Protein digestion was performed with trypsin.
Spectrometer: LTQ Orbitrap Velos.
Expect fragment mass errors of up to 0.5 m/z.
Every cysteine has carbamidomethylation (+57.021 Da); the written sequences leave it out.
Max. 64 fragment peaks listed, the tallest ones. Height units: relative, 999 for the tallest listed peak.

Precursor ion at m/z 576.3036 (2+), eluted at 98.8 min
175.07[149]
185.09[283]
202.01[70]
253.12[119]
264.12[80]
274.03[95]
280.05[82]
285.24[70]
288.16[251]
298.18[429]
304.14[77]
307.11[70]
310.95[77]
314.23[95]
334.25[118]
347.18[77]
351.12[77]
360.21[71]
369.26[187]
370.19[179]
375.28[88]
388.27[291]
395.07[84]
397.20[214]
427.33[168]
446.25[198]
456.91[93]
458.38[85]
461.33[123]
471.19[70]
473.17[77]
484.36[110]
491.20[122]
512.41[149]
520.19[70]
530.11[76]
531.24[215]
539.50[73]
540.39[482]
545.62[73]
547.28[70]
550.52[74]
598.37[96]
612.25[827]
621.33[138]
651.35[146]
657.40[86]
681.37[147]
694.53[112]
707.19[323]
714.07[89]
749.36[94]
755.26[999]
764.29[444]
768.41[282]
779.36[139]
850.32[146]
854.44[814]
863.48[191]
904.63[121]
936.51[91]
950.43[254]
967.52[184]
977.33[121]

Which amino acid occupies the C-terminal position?
Arginine (R)

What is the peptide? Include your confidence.
ALLVE(me)GCGYR
Match confidence: strong, 90%

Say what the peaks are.
ion	m/z
y1	175.07
y3	395.07
y5	612.25
y5^2	307.11
y6	755.26
y7	854.44
y8	967.52
y8^2	484.36
b2	185.09
b3	298.18
b4	397.20
b5	540.39
b9	977.33
y8-NH3	950.43
a4	369.26

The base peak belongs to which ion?
The peak at m/z 755.26 is the ion y6, which here means the last 6 residues (EGCGYR), charge 1+.

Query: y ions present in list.
y1, y3, y5, y6, y7 and y8.